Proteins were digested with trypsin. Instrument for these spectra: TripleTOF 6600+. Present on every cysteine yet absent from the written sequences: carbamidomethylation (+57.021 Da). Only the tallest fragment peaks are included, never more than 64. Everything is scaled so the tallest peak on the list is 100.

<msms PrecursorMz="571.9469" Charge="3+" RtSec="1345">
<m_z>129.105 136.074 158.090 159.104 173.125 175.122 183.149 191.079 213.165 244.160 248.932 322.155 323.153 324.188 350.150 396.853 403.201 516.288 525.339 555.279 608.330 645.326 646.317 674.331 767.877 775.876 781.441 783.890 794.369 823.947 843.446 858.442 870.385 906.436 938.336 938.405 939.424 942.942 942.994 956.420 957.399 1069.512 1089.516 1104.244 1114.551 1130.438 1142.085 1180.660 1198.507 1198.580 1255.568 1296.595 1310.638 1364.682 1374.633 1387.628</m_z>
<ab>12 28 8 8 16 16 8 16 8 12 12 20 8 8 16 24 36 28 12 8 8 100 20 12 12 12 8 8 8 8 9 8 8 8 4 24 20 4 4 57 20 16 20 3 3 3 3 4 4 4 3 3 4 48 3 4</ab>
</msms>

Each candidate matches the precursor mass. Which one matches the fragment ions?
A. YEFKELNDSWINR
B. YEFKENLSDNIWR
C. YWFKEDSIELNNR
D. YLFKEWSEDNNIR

Option C: YWFKEDSIELNNR. Ion matches (b and y): 2 for A, 2 for B, 10 for C and 3 for D.

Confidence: 0.99
Ion assignments: 175.122 (y1 +R) | 403.201 (y3 +NN) | 516.288 (y4 +L) | 645.326 (y5 +E) | 1089.516 (y9) | 1364.682 (y11 +FK) | 775.876 (y12^2+ +W) | 350.150 (b2 +YW) | 956.420 (b7) | 1069.512 (b8 +I) | 158.090 (y1-NH3) | 674.331 (y11-NH3^2+) | 938.405 (b7-H2O) | 322.155 (a2) | 136.074 (imm. Y)